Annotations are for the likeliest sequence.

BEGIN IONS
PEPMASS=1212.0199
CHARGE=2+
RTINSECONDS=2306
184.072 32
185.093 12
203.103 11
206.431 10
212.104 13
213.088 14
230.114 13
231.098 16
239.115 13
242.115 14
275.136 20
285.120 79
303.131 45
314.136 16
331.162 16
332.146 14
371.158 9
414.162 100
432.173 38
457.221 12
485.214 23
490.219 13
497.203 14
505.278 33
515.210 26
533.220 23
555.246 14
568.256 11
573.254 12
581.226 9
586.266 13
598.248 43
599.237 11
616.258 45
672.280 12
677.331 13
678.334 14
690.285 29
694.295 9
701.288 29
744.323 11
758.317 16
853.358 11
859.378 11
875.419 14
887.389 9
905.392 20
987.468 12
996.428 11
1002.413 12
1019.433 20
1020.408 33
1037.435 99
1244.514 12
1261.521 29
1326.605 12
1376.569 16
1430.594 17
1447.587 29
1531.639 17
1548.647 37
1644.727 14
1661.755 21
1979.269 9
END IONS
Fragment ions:
- b4-H2O, 414.162
- y9, 1037.435
- b3-H2O, 285.120
- b6-H2O, 616.258
- b3, 303.131
- b4, 432.173
- y14, 1548.647
- y9-NH3, 1020.408
- b2-H2O, 184.072
- y11, 1261.521
- int(PSYHTD), 701.288
- y6, 690.285
- y13, 1447.587
- b5-H2O, 515.210
- b5, 533.220
- int(HPSY), 485.214
- a3, 275.136
- y9-H2O, 1019.433
- y14-NH3, 1531.639
- int(TET-H2O), 314.136
- y12, 1376.569
- int(TTQ), 331.162
- int(TE), 231.098
- int(TET), 332.146
- b8, 875.419
- int(TE-H2O), 213.088
- int(PSYHT), 586.266
- int(HT), 239.115
- int(TQ-H2O), 212.104
- int(TQ), 230.114
- y11-NH3, 1244.514
- int(PS), 185.093
- y6-H2O, 672.280
- b7-H2O, 744.323
- y7, 853.358
- y18 2+, 996.428
- int(TT), 203.103
Putative peptide: (+43.01)-SATETTQLTADSHPSYHTDGFN
Probability: 90%
Could also be: n/a
Modified residues: carbamylation on the N-terminus
Monoisotopic mass: 2422.0309 Da
Mass error: -2.3 ppm
Matched intensity: 72%
Stretches of unproven order: S1-T3, T6-L8, S12-H13, P14-S15, H17-N22

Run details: Taxon: Homo sapiens. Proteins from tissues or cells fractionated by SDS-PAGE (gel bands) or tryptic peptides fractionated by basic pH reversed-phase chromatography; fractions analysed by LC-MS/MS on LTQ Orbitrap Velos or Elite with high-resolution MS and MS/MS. Experimental condition: clinical group: histologically normal; time: adult; material: monocytes; extract: basic reversed-phase peptide fractionation; method: basic reversed-phase fractionation, LTQ Orbitrap Elite; fraction: 25. The data were collected using HCD fragmentation.